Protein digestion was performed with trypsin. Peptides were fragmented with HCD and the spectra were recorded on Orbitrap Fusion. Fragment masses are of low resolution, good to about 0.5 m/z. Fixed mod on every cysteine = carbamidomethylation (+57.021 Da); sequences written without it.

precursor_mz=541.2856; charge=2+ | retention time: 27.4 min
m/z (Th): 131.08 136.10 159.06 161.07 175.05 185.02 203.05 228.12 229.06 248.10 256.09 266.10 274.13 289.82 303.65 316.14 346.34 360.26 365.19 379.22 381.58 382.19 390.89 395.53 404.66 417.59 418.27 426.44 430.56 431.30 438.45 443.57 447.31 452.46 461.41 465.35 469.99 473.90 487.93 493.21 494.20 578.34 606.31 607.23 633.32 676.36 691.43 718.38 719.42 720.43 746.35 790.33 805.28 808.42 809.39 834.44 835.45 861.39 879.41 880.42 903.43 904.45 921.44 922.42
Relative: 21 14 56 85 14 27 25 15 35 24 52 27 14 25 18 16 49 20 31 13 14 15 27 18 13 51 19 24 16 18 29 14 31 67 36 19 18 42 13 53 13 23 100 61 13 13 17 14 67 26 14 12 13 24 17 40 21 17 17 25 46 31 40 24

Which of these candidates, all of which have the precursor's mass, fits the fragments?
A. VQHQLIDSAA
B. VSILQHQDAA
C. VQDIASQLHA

Answer A: VQHQLIDSAA.

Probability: 0.99
Peak labels:
| m/z | ion |
|---|---|
| 161.07 | y(2) |
| 228.12 | b(2) |
| 248.10 | y(3) |
| 365.19 | b(3) |
| 461.41 | b(8) 2+ |
| 493.21 | b(4) |
| 494.20 | b(4) iso1 |
| 578.34 | a(5) |
| 606.31 | b(5) |
| 691.43 | a(6) |
| 719.42 | b(6) |
| 720.43 | b(6) iso1 |
| 834.44 | b(7) |
| 835.45 | b(7) iso1 |
| 903.43 | b(8)-H2O |
| 904.45 | b(8)-H2O iso1 |
| 921.44 | b(8) |
| 922.42 | b(8) iso1 |